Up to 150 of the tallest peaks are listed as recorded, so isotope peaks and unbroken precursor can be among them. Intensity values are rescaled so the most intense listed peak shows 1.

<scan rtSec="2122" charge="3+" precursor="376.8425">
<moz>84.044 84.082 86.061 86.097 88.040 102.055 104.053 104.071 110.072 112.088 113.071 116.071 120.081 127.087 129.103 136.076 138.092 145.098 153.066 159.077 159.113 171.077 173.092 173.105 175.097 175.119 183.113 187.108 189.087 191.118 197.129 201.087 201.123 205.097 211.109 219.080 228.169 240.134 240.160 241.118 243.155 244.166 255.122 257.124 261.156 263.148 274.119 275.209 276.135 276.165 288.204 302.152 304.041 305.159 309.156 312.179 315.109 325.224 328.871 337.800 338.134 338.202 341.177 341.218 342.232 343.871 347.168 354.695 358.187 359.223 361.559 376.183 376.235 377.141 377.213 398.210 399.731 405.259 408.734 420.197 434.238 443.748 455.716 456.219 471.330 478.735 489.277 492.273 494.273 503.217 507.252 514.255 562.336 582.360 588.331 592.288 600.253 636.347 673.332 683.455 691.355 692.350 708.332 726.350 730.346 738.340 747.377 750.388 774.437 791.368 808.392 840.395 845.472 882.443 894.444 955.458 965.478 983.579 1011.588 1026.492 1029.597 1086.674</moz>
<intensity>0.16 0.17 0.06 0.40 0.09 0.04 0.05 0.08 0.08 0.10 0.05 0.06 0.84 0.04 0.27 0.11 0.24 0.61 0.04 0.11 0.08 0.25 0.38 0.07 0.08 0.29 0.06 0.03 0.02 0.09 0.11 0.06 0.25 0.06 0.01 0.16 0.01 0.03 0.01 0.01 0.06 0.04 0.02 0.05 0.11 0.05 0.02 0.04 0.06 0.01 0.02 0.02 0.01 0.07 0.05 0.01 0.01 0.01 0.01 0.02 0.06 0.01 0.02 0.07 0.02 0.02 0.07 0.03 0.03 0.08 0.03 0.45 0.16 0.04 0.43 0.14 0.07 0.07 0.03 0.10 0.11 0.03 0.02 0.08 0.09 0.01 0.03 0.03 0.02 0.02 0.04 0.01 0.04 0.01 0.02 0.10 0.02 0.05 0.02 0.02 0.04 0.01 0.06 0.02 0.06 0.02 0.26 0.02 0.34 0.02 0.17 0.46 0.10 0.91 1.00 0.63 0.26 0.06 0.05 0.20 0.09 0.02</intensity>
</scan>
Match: DMSSVYRDR
Posterior probability: 99%
PTMs: none | Molecular formula: C45H73N15O17S | Precursor mass error: +2.4 ppm | Intensity explained: 16% | From protein: BMP-2-inducible protein kinase (BMP2K, Q9NSY1) | Species: Homo sapiens
Fragment ions: 88.040 -> a1, 104.053 -> imm M, 112.088 -> imm R-NH3, 136.076 -> imm Y, 175.119 -> y1, 219.080 -> a2, 305.159 -> y4 2+, 354.695 -> y5 2+, 398.210 -> y6 2+, 420.197 -> b7 2+, 507.252 -> y8 2+, 592.288 -> y4-NH3, 691.355 -> y5-NH3, 882.443 -> y7

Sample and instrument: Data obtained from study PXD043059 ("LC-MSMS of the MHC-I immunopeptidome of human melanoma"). The sample originates from Homo sapiens. Experimental condition: extract: MHC class I immunoprecipitated peptides. Protease treatment was omitted before the peptides were measured. For these measurements the instrument was orbitrap.